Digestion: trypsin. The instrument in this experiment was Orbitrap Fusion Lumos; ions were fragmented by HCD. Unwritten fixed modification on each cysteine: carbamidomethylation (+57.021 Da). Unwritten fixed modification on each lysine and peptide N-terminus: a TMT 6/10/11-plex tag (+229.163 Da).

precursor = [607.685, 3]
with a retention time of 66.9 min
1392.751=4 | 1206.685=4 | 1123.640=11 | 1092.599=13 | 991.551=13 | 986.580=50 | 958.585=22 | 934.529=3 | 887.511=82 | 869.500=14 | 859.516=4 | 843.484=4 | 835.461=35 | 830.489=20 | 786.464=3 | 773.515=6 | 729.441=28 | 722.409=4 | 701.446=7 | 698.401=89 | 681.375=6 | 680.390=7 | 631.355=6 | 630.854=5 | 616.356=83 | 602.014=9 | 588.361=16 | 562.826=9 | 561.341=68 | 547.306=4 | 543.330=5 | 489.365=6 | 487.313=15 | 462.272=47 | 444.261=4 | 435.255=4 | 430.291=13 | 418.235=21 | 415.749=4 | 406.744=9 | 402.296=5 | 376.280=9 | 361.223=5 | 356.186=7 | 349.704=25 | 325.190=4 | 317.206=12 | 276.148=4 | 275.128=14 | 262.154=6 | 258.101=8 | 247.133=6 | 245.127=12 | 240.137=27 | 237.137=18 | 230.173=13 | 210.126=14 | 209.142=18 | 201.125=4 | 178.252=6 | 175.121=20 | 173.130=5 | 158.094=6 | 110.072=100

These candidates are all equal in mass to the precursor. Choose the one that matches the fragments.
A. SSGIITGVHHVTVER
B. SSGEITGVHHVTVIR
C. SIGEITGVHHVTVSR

SIGEITGVHHVTVSR, labeled C.

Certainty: 99%
Assigned peaks: imm H = 110.072, y1-NH3 = 158.094, internal VT-CO = 173.130, y1 = 175.121, internal VT = 201.125, internal VH-CO = 209.142, whole tag = 230.173, internal VH = 237.137, y2-NH3 = 245.127, internal HH-CO = 247.133, y2 = 262.154, internal HH = 275.128, b1 = 317.206, y6++ = 349.704, y3 = 361.223, a2 = 402.296, y7++ = 418.235, b2 = 430.291, y4-H2O = 444.261, y4 = 462.272, b3 = 487.313, y5-H2O = 543.330, y5 = 561.341, a4 = 588.361, b4 = 616.356, b10++ = 630.854, b10++ isotope = 631.355, b11++ = 680.390, y6-NH3 = 681.375, y6 = 698.401, a5 = 701.446, b5 = 729.441, b6 = 830.489, y7 = 835.461, a7 = 859.516, b7-H2O = 869.500, b7 = 887.511, y8 = 934.529, a8 = 958.585, b8 = 986.580, y9 = 991.551, y10 = 1092.599, b9 = 1123.640